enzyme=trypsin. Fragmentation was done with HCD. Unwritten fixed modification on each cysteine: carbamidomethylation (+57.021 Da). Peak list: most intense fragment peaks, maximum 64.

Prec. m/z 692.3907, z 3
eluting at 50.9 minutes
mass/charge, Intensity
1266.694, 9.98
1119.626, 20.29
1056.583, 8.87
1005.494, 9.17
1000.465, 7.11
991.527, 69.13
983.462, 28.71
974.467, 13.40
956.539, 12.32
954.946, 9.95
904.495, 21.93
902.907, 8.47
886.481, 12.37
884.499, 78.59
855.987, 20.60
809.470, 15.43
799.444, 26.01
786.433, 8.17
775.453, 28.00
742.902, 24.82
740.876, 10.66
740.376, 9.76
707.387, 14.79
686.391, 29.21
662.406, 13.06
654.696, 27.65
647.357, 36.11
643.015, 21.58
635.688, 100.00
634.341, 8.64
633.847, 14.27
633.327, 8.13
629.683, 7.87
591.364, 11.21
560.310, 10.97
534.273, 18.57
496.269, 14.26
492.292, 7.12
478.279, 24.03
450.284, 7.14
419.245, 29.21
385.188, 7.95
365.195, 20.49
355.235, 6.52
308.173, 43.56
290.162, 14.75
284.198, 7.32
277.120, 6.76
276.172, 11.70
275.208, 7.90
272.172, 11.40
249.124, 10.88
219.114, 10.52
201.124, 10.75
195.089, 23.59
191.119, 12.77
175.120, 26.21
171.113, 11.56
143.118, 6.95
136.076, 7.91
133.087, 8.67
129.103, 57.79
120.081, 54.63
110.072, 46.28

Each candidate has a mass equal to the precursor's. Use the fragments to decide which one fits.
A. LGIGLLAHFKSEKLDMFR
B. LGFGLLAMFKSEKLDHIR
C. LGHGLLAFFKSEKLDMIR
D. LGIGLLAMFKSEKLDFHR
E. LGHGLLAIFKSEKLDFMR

LGHGLLAFFKSEKLDMIR, option C. The number of matched b and y ions is 3 for A, 2 for B, 25 for C, 3 for D and 12 for E.

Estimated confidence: high, 99%
Fragment ions:
y1	175.12
y3	419.25
y4	534.27
y5	647.36
y6	775.45
y7	904.50
y8	991.53
y8²⁺	496.27
y9	1119.63
y9²⁺	560.31
y10	1266.69
y10²⁺	633.85
y11²⁺	707.39
y12²⁺	742.90
y13²⁺	799.44
y14²⁺	855.99
y15²⁺	884.50
y16³⁺	635.69
y17³⁺	654.70
b2	171.11
b3	308.17
b4	365.20
b5	478.28
b6	591.36
b7	662.41
b8	809.47
b9	956.54
y7-H2O	886.48
b3-H2O	290.16
a2	143.12
a5	450.28
parent-H2O³⁺	686.39
int(AF-CO)	191.12
int(GH)	195.09
int(AF)	219.11
int(FK)	276.17
int(GLL)	284.20
int(GLLA)	355.24
imm. H	110.07
imm. F	120.08